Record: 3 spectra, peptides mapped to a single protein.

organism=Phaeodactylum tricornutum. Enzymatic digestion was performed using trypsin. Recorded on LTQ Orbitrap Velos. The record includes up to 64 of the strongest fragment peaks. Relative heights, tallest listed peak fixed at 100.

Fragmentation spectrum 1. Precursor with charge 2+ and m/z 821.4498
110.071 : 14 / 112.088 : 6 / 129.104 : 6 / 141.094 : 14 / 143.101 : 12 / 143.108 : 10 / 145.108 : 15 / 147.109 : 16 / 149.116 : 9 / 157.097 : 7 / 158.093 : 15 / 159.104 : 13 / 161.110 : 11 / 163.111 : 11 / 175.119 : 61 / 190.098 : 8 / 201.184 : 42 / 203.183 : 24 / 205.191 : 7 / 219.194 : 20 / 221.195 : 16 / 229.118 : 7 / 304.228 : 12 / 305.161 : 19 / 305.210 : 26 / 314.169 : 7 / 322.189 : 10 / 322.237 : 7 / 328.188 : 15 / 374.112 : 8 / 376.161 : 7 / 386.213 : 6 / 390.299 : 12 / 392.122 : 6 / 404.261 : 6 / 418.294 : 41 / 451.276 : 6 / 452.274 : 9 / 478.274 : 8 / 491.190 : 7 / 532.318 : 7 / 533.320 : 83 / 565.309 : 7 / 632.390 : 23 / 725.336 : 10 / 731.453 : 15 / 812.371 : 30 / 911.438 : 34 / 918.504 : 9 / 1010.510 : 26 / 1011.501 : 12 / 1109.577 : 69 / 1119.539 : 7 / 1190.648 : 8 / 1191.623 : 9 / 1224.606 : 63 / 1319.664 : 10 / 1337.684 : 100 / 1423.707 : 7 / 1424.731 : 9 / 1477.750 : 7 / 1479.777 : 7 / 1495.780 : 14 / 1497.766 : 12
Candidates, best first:
#1 [+304.2054]-IDVVVSC[+57.0215]SGVFR (99%)
Peak assignments: 175.119 (y1 +R), 322.189 (y2 +F), 478.274 (y4 +GV), 565.309 (y5 +S), 725.336 (y6 +C[+57.0215]), 812.371 (y7 +S), 911.438 (y8 +V), 1010.510 (y9 +V), 1109.577 (y10 +V), 1224.606 (y11 +D), 418.294 (b1 +[+304.2054]-I), 533.320 (b2 +D), 632.390 (b3 +V), 731.453 (b4 +V), 158.093 (y1-NH3), 305.161 (y2-NH3), 390.299 (a1), 157.097 (int(GV)), 314.169 (int(DVV)), 392.122 (int(SC[+57.0215]SG)), 112.088 (imm(R-NH3)), 305.210 (cleaved tag)

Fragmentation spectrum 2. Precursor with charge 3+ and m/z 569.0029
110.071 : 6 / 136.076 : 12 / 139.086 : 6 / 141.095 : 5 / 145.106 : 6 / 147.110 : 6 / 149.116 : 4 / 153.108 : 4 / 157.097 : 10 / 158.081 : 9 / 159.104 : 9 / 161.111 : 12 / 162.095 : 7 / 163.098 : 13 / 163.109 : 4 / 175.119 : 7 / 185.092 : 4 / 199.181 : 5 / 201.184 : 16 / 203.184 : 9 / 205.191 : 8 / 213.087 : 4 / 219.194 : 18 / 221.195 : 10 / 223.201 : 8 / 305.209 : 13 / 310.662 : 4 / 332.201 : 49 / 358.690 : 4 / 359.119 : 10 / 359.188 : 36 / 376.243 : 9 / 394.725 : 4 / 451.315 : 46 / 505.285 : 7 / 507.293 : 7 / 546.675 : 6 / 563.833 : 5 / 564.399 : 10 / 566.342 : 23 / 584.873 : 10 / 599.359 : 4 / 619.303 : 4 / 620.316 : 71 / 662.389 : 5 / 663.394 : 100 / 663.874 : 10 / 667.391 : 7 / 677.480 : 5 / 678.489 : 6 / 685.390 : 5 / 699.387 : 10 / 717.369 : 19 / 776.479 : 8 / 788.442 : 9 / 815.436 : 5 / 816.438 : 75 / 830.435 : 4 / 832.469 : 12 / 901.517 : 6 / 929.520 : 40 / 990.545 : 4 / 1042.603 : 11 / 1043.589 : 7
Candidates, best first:
#1 [+304.2054]-AEDPVLLPDK[+304.2054] (99%)
Peak assignments: 451.315 (y1 +K[+304.2054]), 566.342 (y2 +D), 663.394 (y3 +P), 332.201 (y3^2+), 776.479 (y4 +L), 505.285 (b2 +[+304.2054]-AE), 620.316 (b3 +D), 717.369 (b4 +P), 816.438 (b5 +V), 929.520 (b6 +L), 1042.603 (b7 +L), 788.442 (a5), 185.092 (int(DP-CO)), 213.087 (int(DP)), 305.209 (cleaved tag)

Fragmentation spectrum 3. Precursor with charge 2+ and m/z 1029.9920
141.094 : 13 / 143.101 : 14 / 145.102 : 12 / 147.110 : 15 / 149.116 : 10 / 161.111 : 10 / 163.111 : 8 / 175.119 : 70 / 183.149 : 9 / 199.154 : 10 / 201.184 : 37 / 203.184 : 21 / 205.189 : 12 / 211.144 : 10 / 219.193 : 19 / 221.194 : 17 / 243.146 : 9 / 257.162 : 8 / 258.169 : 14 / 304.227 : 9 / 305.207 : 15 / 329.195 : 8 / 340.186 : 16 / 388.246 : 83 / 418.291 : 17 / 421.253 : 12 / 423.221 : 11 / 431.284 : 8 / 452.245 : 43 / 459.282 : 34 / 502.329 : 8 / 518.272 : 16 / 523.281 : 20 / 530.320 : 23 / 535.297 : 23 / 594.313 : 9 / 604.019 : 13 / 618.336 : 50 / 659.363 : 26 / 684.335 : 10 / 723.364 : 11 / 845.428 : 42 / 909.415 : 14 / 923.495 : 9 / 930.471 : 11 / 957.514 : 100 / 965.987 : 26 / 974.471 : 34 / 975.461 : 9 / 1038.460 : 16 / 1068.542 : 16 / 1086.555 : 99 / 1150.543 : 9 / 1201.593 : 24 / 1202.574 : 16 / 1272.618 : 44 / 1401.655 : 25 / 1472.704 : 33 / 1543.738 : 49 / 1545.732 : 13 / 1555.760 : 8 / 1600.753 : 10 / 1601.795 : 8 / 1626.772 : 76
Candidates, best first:
#1 [+304.2054]-M[+15.9949]AAEADEPLEM[+15.9949]NFVR (99%)
Peak assignments: 175.119 (y1 +R), 421.253 (y3 +FV), 535.297 (y4 +N), 1150.543 (y9), 452.245 (b1 +[+304.2054]-M[+15.9949]), 523.281 (b2 +A), 594.313 (b3 +A), 723.364 (b4 +E), 909.415 (b6 +AD), 1038.460 (b7 +E), 257.162 (y2-NH3), 518.272 (y4-NH3), 618.336 (y5-CH4SO), 957.514 (y8-CH4SO), 1086.555 (y9-CH4SO), 1272.618 (y11-CH4SO), 1401.655 (y12-CH4SO), 459.282 (b2-CH4SO), 530.320 (b3-CH4SO), 659.363 (b4-CH4SO), 845.428 (b6-CH4SO), 974.471 (b7-CH4SO)

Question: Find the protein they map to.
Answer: magnesium chelatase (CHLH, B5Y3F4).

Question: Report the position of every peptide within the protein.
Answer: AEDPVLLPDK (231-240), IDVVVSCSGVFR (1045-1056), MAAEADEPLEMNFVR (1072-1086).

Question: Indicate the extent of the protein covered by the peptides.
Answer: 37 of 1343 residues, which is 3%.